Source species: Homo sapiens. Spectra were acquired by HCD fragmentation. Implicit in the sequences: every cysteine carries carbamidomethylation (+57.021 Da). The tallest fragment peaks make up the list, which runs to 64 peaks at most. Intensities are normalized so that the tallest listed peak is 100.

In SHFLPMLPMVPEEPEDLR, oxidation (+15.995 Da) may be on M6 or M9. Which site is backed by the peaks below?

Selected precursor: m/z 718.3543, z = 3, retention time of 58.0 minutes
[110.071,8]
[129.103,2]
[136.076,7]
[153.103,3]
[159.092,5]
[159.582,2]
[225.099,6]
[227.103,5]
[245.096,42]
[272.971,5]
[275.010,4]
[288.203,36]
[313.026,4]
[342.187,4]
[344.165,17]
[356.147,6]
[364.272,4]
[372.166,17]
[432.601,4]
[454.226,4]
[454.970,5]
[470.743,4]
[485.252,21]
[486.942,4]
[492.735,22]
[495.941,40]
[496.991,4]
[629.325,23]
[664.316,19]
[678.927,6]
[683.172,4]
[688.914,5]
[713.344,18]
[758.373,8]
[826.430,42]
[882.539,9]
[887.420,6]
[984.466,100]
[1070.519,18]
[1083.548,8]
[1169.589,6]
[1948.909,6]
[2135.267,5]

Result: site M9, SHFLPMLPM[Oxidation]VPEEPEDLR. Supporting ion data: y_11^2+ at 664.316, b_6 at 713.344 and b_7 at 826.430. Fit: M9, not M6.

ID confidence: very strong, 99%
Peak assignments:
imm. H: 110.07
b_2: 225.10
internal PE: 227.10
internal PM[Oxidation]: 245.10
y_2: 288.20
internal LPM: 342.19
internal PM[Oxidation]V: 344.17
internal PEE: 356.15
b_3: 372.17
b_4: 485.25
y_8^2+: 492.74
y_5: 629.33
y_11^2+: 664.32
b_6: 713.34
y_6: 758.37
b_7: 826.43
y_7: 887.42
y_8: 984.47
b_9: 1070.52
y_9: 1083.55
b_10: 1169.59